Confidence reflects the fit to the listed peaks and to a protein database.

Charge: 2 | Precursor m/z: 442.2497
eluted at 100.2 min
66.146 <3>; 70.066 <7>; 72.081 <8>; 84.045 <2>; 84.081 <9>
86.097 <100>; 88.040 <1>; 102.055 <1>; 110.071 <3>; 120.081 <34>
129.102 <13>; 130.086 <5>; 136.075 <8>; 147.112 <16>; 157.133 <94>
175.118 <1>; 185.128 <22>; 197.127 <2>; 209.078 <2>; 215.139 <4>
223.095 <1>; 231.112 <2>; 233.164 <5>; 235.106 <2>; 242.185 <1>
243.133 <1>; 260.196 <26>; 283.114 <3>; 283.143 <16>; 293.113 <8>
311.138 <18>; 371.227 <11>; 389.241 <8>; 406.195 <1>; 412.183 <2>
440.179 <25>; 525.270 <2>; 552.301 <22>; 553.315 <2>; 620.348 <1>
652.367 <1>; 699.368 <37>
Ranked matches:
* ALFYEIK (99%)
Molecular formula: C44H66N8O11 | Monoisotopic mass: 882.4851 Da | Mass error: -0.3 ppm | Bonds covered: 5 of 6 | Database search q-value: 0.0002 | Protein: Retrograde regulation protein 2 (RTG2, P32608) | Position in protein: 203-209 | Species: Saccharomyces cerevisiae
Annotated peaks: E-H2O immonium (84.045), K-NH3 immonium (84.081), L/I immonium (86.097), E immonium (102.055), F immonium (120.081), y1-H2O (129.102), y1-NH3 (130.086), Y immonium (136.075), y1 (147.112), a2 (157.133), b2 (185.128), int. EI-CO (215.139), y2-H2O (242.185), int. EI (243.133), y2 (260.196), int. FY-CO (283.143), int. YE (293.113), int. FY (311.138), y3-H2O (371.227), y3 (389.241), int. YEI (406.195), int. FYE (440.179), y4 (552.301), y5 (699.368)

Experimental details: The sample is from Saccharomyces cerevisiae. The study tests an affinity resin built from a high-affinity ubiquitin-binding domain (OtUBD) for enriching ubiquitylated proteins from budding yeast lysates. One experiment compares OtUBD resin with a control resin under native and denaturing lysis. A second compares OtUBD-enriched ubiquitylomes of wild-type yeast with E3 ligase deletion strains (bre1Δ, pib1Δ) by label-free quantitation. Conditions of this sample: material: whole cell lysate, affinity pulldown eluate; medium: YPD; time: mid-exponential phase. Proteolysis was carried out with trypsin. MS instrument: Q Exactive.